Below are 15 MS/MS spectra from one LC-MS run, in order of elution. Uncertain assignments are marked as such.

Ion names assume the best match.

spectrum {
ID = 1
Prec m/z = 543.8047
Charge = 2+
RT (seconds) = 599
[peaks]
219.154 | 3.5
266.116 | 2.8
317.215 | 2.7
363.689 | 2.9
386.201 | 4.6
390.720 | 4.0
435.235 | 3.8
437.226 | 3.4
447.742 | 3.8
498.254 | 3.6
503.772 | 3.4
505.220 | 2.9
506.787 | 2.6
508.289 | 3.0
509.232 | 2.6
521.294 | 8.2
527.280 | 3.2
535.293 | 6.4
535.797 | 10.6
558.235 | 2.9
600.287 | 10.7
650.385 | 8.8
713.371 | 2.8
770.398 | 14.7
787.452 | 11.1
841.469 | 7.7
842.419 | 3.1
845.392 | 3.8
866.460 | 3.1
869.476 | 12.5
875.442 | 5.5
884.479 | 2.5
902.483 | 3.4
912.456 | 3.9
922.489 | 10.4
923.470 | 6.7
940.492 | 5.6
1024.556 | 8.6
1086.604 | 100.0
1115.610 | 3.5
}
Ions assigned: 317.215 is y3; 435.235 is b7(2+); 437.226 is b3; 535.293 is precursor-NH3(2+); 600.287 is b4; 650.385 is y6; 713.371 is b5; 770.398 is b6; 787.452 is y7; 841.469 is a7; 869.476 is b7; 884.479 is y8-NH3; 922.489 is b8-H2O; 923.470 is b8-NH3; 940.492 is b8; 1086.604 is precursor
Best hit: K[Carbamidomethyl]NHYIGVAK
Conf.: more likely than not, 65%
Alternative assignments: KNH[Carbamidomethyl]YIGVAK (less likely, 5%); something unlisted (less likely, 30%)

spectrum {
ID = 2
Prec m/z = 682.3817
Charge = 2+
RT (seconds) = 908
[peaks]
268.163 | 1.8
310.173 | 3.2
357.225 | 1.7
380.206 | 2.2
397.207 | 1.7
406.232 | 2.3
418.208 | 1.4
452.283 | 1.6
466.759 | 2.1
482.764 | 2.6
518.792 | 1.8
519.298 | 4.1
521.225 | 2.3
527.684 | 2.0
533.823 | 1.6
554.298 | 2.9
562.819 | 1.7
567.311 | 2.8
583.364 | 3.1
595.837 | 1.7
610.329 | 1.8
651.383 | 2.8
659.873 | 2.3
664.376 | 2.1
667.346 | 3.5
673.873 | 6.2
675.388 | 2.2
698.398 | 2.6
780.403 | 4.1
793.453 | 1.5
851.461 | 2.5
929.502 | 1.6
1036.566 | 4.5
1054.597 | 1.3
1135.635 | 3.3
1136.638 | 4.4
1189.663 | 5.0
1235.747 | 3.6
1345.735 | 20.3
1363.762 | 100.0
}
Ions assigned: 310.173 is y2; 406.232 is b7(2+); 518.792 is y8(2+); 567.311 is b5-NH3; 667.346 is y5; 673.873 is precursor-NH3(2+); 793.453 is b7-H2O; 851.461 is y7; 1036.566 is y8; 1054.597 is b9; 1135.635 is y9; 1136.638 is y9 iso1
Best hit: EVVK[Carbamidomethyl]ALNDKYK
Conf.: more likely than not, 75%
Alternative assignments: something unlisted (less likely, 25%)

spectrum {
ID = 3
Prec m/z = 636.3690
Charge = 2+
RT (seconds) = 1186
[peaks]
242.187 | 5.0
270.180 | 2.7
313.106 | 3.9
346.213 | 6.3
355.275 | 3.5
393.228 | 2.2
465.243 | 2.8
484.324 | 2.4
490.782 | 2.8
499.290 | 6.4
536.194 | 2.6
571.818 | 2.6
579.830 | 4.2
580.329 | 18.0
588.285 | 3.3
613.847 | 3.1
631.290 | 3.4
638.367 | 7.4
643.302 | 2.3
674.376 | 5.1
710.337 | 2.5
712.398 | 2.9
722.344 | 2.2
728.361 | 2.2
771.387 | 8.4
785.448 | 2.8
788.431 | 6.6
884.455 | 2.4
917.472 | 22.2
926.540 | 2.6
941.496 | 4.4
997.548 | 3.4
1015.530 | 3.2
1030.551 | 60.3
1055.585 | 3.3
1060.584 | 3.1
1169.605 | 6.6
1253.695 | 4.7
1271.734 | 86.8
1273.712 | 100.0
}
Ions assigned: 242.187 is b2; 346.213 is y4; 355.275 is b3; 490.782 is b9-NH3(2+); 499.290 is b9(2+); 579.830 is y11(2+); 674.376 is y7; 712.398 is b6; 771.387 is y8-NH3; 788.431 is y8; 917.472 is y9; 926.540 is b8; 997.548 is b9; 1030.551 is y10; 1271.734 is precursor
Best hit: IKIENNTIAGAK
Conf.: almost certain, 99%
Order taken from the database: T7-I8, G10-K12

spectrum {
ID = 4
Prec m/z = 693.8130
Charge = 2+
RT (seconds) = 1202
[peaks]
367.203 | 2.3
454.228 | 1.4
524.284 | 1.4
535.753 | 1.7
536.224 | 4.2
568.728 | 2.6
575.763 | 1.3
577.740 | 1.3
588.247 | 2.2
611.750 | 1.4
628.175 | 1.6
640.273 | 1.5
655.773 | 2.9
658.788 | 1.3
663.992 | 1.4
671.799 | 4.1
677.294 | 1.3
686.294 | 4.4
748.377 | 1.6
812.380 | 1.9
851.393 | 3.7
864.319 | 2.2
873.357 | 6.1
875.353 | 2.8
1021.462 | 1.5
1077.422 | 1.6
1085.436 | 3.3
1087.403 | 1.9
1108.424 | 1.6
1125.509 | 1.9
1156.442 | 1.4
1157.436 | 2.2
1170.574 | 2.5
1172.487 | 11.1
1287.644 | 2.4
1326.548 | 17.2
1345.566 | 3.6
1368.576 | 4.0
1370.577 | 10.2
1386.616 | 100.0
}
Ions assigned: 367.203 is y3; 454.228 is y4; 536.224 is b5; 577.740 is y11-H2O(2+); 851.393 is y8; 1085.436 is y10; 1172.487 is y11; 1386.616 is precursor
Best hit: TLSPDPNDASGYK + a sodium ion in place of a proton (+21.982 Da) (site open)
Conf.: about even, 40%
Alternative assignments: something unlisted (about even, 60%)

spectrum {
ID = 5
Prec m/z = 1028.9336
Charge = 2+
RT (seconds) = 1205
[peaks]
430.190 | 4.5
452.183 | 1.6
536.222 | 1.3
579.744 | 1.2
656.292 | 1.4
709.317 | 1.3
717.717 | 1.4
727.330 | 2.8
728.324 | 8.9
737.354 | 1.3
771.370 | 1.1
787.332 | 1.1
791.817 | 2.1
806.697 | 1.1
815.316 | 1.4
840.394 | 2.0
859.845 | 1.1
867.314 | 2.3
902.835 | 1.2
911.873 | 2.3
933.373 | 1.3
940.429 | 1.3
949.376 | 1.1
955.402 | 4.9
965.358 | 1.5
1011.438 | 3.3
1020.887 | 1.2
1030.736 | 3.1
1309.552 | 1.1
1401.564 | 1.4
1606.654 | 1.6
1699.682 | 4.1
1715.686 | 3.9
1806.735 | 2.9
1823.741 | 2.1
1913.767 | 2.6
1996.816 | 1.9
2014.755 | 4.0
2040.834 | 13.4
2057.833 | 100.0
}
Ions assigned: 430.190 is b5; 536.222 is y5; 656.292 is b7; 709.317 is b8-H2O; 727.330 is b8; 1401.564 is y14
Best hit: AEGTAPEAPAAESESTTEASE with a sodium ion in place of a proton (+21.982 Da); the site is not settled
Conf.: about even, 40%
Alternative assignments: something unlisted (about even, 60%)

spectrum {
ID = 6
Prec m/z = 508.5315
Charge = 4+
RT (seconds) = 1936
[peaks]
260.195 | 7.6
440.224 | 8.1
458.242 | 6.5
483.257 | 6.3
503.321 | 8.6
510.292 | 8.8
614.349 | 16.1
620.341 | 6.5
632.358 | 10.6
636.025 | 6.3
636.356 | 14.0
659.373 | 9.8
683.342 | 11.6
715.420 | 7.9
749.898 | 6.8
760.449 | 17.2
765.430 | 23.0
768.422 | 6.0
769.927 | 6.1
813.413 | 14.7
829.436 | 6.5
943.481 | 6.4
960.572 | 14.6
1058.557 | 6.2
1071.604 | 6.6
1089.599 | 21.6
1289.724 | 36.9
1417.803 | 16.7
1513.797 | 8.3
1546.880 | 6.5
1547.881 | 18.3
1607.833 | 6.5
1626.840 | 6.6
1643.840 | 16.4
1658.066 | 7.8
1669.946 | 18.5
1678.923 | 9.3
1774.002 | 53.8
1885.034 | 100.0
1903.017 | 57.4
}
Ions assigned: no ion series assigned
Best hit: none found

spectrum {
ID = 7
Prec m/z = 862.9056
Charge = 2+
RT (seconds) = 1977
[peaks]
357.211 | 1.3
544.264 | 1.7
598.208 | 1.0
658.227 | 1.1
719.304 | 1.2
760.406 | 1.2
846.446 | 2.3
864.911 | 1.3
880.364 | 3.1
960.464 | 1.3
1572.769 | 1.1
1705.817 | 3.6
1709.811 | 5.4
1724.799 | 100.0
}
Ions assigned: 880.364 is b8; 960.464 is y8; 1724.799 is precursor
Best hit: KTESFGDN[Deamidated]SLTYSFK
Conf.: about even, 60%
Alternative assignments: something unlisted (about even, 40%)

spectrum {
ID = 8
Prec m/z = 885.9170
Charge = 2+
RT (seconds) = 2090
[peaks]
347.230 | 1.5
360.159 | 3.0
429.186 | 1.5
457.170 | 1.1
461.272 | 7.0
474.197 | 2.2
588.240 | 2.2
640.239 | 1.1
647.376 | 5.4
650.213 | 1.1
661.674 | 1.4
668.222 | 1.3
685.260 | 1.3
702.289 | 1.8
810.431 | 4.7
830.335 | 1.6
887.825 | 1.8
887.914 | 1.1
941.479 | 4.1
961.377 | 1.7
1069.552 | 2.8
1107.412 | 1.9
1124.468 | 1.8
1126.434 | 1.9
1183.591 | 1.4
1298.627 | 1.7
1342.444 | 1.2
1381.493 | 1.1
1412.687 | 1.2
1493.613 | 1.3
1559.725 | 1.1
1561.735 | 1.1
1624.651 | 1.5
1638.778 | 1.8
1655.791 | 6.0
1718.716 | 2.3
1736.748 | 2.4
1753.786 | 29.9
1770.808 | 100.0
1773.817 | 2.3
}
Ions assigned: 347.230 is y3; 360.159 is b3; 457.170 is b4-NH3; 461.272 is y4; 474.197 is b4; 588.240 is b5; 647.376 is y6; 685.260 is b6-NH3; 702.289 is b6; 810.431 is y7; 830.335 is b7; 941.479 is y8; 961.377 is b8; 1069.552 is y9; 1107.412 is b9-NH3; 1124.468 is b9; 1183.591 is y10; 1493.613 is b13-H2O; 1638.778 is y14-NH3; 1655.791 is y14; 1770.808 is precursor
Best hit: DPFNNNQMYSVNSIK
Conf.: almost certain, 99%
Order taken from the database: P2-F3, S10-V11, S13-K15

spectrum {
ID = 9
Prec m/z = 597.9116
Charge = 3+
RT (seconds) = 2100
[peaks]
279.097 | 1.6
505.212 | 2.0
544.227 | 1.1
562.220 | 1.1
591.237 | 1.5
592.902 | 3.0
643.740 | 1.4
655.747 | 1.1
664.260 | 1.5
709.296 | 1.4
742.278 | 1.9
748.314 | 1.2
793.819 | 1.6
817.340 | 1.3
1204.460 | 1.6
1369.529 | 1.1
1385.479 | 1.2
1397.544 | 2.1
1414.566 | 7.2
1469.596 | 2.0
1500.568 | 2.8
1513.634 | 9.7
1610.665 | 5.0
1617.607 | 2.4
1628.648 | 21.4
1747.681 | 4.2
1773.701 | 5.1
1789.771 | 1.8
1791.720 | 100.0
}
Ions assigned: 279.097 is b2; 505.212 is y13(3+); 655.747 is y11-NH3(2+); 664.260 is y11(2+); 748.314 is y13-H2O(2+); 1397.544 is y12-NH3; 1414.566 is y12; 1513.634 is y13; 1610.665 is y14-H2O; 1628.648 is y14; 1791.720 is precursor
Best hit: YDVSEWSYTAAGNYK with a calcium ion in place of two protons (+37.947 Da) (unlocalised)
Conf.: less likely, 30%
Alternative assignments: something unlisted (more likely than not, 70%)

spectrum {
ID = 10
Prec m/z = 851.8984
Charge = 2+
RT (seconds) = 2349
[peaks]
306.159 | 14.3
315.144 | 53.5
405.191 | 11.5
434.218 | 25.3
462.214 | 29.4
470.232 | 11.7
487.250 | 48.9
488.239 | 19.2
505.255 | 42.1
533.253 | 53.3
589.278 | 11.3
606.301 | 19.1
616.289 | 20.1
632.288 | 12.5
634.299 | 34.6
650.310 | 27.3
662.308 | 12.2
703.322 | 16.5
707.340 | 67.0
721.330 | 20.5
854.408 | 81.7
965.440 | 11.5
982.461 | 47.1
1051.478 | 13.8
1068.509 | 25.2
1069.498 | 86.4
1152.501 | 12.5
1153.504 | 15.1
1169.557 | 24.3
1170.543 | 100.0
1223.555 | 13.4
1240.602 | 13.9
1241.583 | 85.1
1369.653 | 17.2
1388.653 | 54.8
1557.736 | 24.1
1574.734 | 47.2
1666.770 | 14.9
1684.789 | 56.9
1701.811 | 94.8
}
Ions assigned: 315.144 is b3; 405.191 is int AWF; 434.218 is a4; 462.214 is b4; 470.232 is y4-NH3; 487.250 is y4; 505.255 is a5; 533.253 is b5; 606.301 is a6; 616.289 is b6-H2O; 634.299 is b6; 650.310 is y5; 703.322 is b7-H2O; 707.340 is y6; 721.330 is b7; 854.408 is y7; 965.440 is y8-NH3; 982.461 is y8; 1051.478 is y9-H2O; 1069.498 is y9; 1153.504 is y10-NH3; 1170.543 is y10; 1223.555 is y11-H2O; 1241.583 is y11; 1388.653 is y12; 1574.734 is y13
Best hit: GAWFATSQFGYQ[Ammonia-loss]QTK
Conf.: less likely, 35%
Alternative assignments: GAWFATSQFGYQQ[Ammonia-loss]TK (less likely, 35%); something unlisted (less likely, 30%)

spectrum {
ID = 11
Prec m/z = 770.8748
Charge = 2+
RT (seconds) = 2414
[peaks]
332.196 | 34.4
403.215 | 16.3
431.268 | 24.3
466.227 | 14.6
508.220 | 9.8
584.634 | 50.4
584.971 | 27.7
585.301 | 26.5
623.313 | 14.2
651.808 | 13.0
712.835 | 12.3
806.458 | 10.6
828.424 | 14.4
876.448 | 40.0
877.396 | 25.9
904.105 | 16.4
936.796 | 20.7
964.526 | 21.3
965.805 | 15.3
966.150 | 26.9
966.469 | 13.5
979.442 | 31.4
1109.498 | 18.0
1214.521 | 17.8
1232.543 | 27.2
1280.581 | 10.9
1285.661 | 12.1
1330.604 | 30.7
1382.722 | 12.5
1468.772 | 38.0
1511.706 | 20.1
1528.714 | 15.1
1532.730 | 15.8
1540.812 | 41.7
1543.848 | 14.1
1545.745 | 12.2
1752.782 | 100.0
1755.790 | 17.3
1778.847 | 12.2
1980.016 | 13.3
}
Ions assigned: 332.196 is b3; 431.268 is b4; 877.396 is y7; 1109.498 is y9
Best hit: FIAVMTPMC[Carbamidomethyl]ENVK at M+1
Conf.: less likely, 35%
Alternative assignments: something unlisted (more likely than not, 65%)

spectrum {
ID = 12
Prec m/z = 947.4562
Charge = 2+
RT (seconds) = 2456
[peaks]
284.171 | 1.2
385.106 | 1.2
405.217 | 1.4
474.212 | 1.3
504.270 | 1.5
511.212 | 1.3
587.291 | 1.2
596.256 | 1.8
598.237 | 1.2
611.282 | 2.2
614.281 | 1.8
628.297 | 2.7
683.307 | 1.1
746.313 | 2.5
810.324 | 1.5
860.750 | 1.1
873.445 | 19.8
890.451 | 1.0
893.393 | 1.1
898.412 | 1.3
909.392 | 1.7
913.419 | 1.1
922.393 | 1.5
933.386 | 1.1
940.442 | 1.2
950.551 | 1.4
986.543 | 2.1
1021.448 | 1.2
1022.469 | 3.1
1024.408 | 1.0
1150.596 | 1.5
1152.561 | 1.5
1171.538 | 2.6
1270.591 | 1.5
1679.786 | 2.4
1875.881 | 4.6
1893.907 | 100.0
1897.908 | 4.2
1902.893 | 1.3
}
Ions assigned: 504.270 is y4; 596.256 is b6-H2O; 614.281 is b6; 873.445 is y8; 986.543 is y9; 1021.448 is b9; 1679.786 is y15
Best hit: VN[Deamidated]GNDLMYIPNSASEIR
Conf.: about even, 60%
Alternative assignments: something unlisted (about even, 40%)

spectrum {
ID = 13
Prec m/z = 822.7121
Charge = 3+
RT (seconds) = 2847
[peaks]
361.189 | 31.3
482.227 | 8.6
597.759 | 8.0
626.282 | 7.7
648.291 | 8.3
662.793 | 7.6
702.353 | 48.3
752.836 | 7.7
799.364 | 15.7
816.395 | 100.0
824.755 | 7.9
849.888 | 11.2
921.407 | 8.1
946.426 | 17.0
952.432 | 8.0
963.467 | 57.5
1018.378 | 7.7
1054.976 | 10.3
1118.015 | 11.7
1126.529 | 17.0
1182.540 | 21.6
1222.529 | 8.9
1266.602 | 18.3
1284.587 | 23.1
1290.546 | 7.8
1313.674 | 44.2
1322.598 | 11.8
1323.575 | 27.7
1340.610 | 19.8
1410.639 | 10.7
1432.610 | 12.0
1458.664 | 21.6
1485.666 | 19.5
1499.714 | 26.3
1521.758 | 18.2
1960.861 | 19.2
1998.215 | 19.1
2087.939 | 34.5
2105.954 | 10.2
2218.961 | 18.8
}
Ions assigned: 361.189 is b3; 482.227 is y8(2+); 702.353 is y6; 799.364 is y7-NH3; 816.395 is y7; 849.888 is y15-H2O(2+); 921.407 is b9; 946.426 is y8-NH3; 963.467 is y8; 1118.015 is y20-H2O(2+); 1126.529 is y9; 1182.540 is b11; 1222.529 is b12-NH3; 1266.602 is y11-H2O; 1284.587 is y11; 1322.598 is b13-H2O; 1323.575 is b13-NH3; 1340.610 is b13; 1485.666 is b14-H2O; 2087.939 is y19-H2O; 2105.954 is y19
Best hit: VNFFGNAGNNFGTYFNN[Deamidated]GNIQR
Conf.: about even, 60%
Alternative assignments: VNFFGNAGNNFGTYFNNGN[Deamidated]IQR (less likely, 20%); VNFFGNAGNNFGTYFNNGNIQ[Deamidated]R (less likely, 10%); something unlisted (less likely, 10%)

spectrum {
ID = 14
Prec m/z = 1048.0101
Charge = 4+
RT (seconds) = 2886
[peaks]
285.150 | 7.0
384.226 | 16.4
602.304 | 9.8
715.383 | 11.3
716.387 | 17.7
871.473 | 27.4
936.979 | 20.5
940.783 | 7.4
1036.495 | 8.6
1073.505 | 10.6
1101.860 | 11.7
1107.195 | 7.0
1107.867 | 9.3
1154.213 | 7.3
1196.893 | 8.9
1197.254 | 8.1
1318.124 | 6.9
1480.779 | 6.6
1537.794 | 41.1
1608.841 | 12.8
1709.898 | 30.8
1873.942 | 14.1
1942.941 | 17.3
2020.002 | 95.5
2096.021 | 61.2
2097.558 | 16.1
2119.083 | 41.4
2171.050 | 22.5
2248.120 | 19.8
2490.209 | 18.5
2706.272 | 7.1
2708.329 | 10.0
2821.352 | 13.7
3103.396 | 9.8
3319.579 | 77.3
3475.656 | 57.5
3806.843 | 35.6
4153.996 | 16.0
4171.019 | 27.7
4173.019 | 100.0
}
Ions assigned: no ion series assigned
Best hit: no confident match

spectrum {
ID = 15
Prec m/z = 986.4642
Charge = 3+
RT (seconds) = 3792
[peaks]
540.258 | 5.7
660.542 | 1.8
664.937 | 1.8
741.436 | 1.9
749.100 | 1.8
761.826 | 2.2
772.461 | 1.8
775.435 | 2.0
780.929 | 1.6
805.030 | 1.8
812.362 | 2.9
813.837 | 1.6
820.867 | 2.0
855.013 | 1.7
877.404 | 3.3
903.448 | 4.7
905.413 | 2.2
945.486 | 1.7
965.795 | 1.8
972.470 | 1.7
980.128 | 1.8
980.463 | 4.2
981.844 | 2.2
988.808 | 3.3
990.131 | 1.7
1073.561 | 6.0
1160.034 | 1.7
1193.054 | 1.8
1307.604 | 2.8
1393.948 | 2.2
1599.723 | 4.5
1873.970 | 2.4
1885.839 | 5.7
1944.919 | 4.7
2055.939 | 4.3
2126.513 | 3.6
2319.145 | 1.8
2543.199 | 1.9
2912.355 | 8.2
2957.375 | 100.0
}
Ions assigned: 540.258 is y4; 903.448 is y7; 945.486 is y17(2+); 980.463 is precursor-H2O(3+); 1073.561 is y9; 1193.054 is y21(2+); 1307.604 is y24(2+); 2543.199 is y23
Best hit: ELTAGTQSIEGLGDITIM[Oxidation]GLYTVYETK, carrying a calcium ion in place of two protons (+37.947 Da) at an undetermined site
Conf.: about even, 40%
Alternative assignments: something unlisted (about even, 60%)

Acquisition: Sample source (organism): Flavobacterium johnsoniae. Peptides were generated by digestion with trypsin. Spectrometer: timsTOF Pro.